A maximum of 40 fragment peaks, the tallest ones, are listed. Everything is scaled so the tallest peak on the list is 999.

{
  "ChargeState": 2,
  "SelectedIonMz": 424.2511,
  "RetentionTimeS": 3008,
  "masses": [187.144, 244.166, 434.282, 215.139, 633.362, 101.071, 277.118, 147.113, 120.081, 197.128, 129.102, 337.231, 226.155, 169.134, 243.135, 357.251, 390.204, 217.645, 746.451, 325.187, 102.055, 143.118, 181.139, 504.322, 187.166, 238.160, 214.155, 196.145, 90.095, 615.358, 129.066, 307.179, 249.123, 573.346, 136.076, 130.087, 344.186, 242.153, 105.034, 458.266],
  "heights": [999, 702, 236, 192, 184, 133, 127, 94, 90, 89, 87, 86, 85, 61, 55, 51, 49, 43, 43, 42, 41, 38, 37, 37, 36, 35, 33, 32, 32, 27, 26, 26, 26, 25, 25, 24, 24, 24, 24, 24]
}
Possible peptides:
1) TLEFIPK (confidence 99%)
Chemical formula: C41H66N8O11; Mass error: +3.0 ppm; Backbone bonds with an ion: 6 of 6; Taxon: Homo sapiens; Neutral mass: 846.488 Da; Order taken from the database: none
Peak assignments: 102.055 (imm(E)), 120.081 (imm(F)), 129.102 (y1-H2O), 130.087 (y1-NH3), 147.113 (y1), 187.144 (a2), 197.128 (b2-H2O), 215.139 (b2), 226.155 (y2-H2O), 243.135 (int. LE), 244.166 (y2), 249.123 (int. EF-CO), 277.118 (int. EF), 344.186 (b3), 357.251 (y3), 390.204 (int. LEF), 504.322 (y4), 615.358 (y5-H2O), 633.362 (y5), 746.451 (y6)

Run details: The sample was sourced from Homo sapiens. Conditions of this sample: strain: HAP1; material: cells; dose: 5 µM; time: 4 hours; extract: diGly (ubiquitin remnant) peptide enrichment. Enzymatic digestion was performed using trypsin. The spectra come from Q Exactive Plus, and fragmentation was by HCD.